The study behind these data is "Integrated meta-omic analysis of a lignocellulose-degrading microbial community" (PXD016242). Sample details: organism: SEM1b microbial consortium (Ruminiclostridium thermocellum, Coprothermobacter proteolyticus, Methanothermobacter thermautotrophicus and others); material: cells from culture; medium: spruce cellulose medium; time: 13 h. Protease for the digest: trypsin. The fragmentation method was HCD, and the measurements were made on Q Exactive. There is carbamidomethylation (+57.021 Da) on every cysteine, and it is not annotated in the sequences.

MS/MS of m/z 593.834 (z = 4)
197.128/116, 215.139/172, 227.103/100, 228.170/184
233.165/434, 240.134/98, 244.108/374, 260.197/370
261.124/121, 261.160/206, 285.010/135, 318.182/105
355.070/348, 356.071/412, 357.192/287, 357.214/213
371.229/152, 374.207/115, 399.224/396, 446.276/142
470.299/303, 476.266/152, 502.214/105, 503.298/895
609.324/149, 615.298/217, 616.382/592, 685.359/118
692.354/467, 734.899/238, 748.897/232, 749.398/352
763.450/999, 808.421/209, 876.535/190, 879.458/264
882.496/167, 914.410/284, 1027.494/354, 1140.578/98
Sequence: VKELPESVKDEEIIFLGWLK [0.99]
Mods: none
Calculated monoisotopic mass: 2371.3039 Da
Explained intensity: 63%
Cleavages seen: 11 of 19
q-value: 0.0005
Protein match: Flavodoxin domain-containing protein (Cthe_3142, A3DK58)
Position in protein: 30-49
Precursor neutral mass: 2371.307 Da
Stretches of unproven order: V1-K2, P5-V8, K9-E12, L19-K20
Peaks accounted for:
197.128/116 <n/a>, 215.139/172 <n/a>, 227.103/100 <internal PE>, 228.170/184 <b2>
233.165/434 <internal IF-CO>, 240.134/98 <n/a>, 244.108/374 <internal GW>, 260.197/370 <y2>
261.124/121 <n/a>, 261.160/206 <internal IF>, 285.010/135 <n/a>, 318.182/105 <internal FLG>
355.070/348 <n/a>, 356.071/412 <n/a>, 357.192/287 <internal LGW>, 357.214/213 <b3>
371.229/152 <internal KEL>, 374.207/115 <n/a>, 399.224/396 <n/a>, 446.276/142 <y3>
470.299/303 <b4>, 476.266/152 <n/a>, 502.214/105 <internal KDEE>, 503.298/895 <y4>
609.324/149 <n/a>, 615.298/217 <n/a>, 616.382/592 <y5>, 685.359/118 <n/a>
692.354/467 <b12++>, 734.899/238 <n/a>, 748.897/232 <b13++>, 749.398/352 <b13++ M+1>
763.450/999 <y6>, 808.421/209 <n/a>, 876.535/190 <y7>, 879.458/264 <n/a>
882.496/167 <b8>, 914.410/284 <n/a>, 1027.494/354 <n/a>, 1140.578/98 <n/a>